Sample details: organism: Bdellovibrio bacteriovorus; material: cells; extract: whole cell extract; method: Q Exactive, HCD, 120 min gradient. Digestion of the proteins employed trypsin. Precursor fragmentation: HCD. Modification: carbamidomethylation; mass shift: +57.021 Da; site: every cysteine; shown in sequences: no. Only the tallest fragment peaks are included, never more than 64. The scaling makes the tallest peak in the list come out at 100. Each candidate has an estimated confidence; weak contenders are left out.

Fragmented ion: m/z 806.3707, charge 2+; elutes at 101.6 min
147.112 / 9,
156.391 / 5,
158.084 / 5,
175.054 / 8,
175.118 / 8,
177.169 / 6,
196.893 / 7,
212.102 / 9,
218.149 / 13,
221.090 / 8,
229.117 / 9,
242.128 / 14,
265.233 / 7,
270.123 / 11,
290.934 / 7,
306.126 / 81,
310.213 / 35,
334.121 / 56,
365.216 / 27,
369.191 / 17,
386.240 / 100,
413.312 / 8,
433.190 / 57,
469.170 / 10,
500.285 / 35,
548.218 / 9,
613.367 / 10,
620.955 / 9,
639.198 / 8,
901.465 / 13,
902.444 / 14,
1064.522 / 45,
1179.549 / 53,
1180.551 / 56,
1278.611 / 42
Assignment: M(ox)WVDYCQLNPAAK 0.99
Formula: C71H106N18O21S2 | Monoisotopic mass: 1610.7221 Da | Precursor error: +2.9 ppm | Bonds covered: 9 of 12 | Source protein: 2-oxoadipate dioxygenase/decarboxylase (B9G79_07120, A0A1Z3N7B6) | Precursor neutral mass: 1610.727 Da | Residues whose order the peaks leave open: M1-W2, C6-Q7, P10-A11
Peak identities: 147.11 -> y1, 218.15 -> y2, 386.24 -> y4, 500.29 -> y5, 613.37 -> y6, 901.47 -> y8, 1064.52 -> y9, 1179.55 -> y10, 1278.61 -> y11, 334.12 -> b2, 433.19 -> b3, 548.22 -> b4, 270.12 -> b2-CH4SO, 369.19 -> b3-CH4SO, 306.13 -> a2, 212.10 -> int NP, 1180.55 -> y10 isotope